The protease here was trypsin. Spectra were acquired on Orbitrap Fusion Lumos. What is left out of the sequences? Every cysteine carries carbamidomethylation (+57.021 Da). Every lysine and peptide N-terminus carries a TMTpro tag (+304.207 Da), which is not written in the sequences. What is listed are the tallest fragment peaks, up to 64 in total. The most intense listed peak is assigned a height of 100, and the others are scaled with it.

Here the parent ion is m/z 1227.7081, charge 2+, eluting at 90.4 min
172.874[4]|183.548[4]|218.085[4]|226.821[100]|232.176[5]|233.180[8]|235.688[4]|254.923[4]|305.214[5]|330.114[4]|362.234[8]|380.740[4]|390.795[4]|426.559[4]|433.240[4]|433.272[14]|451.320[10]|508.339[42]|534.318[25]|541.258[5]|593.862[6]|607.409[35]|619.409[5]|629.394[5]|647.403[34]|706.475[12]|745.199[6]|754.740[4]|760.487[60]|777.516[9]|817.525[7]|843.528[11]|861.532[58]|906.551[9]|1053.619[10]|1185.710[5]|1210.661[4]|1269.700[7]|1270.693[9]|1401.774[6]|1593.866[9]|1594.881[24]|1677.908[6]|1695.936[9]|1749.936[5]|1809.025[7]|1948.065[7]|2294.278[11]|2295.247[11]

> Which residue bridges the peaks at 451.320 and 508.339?
Observed 57.019, residue mass 57.021, matched to glycine (G).

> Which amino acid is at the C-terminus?
It is lysine (K).

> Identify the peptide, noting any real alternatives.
{"GATLLTPNLSEFEAVVGK": "99%"}

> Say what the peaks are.
ion	m/z
cleaved tag	305.21
b1	362.23
b2	433.27
y1	451.32
y2	508.34
b3	534.32
internal PNLSE	541.26
y3	607.41
a4	619.41
b4-H2O	629.39
b4	647.40
y4	706.48
b5	760.49
y5	777.52
b6-H2O	843.53
b6	861.53
y6	906.55
y7	1053.62
b9	1185.71
y9	1269.70
y9 13C	1270.69
b11	1401.77
y12	1593.87
b13	1677.91

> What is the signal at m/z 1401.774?
Peak m/z 1401.774 -> b11: the first 11 residues (GATLLTPNLSE), charge 1+.

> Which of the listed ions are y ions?
y1, y2, y3, y4, y5, y6, y7, y9 and y12.